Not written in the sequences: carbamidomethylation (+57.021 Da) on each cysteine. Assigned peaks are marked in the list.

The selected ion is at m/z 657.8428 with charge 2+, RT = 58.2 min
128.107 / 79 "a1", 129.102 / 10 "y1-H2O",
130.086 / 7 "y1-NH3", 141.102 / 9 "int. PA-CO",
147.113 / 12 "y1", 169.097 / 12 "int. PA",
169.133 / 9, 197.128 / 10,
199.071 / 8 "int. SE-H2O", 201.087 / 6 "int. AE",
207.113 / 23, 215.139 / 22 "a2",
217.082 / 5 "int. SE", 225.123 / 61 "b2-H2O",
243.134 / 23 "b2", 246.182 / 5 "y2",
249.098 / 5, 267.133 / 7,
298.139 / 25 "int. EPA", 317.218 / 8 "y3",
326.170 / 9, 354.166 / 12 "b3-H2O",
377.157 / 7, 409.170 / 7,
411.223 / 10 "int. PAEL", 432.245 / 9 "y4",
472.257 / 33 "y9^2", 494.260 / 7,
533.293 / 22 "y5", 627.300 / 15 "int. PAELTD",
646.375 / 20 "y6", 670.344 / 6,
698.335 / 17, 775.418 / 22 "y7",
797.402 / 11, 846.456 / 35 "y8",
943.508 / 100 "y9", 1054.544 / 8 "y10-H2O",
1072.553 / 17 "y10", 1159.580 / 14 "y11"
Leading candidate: (ac)-LSEPAELTDAVK 99%
Mods: acetylation on the N-terminus; Monoisotopic mass: 1313.6715 Da; Precursor error: -0.3 ppm; Matched intensity: 84%; Protein match: Prostate-specific antigen (KLK3, P07288); Taxon: Homo sapiens; Order not shown by the fragments: none

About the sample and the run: Source organism: Homo sapiens. Conditions of this sample: clinical group: histologically normal; time: adult; material: prostate; extract: SDS-PAGE gel protein fractionation; method: gel fractionation, LTQ Orbitrap Elite; fraction: 17. Proteolysis was carried out with trypsin. Fragmentation by HCD.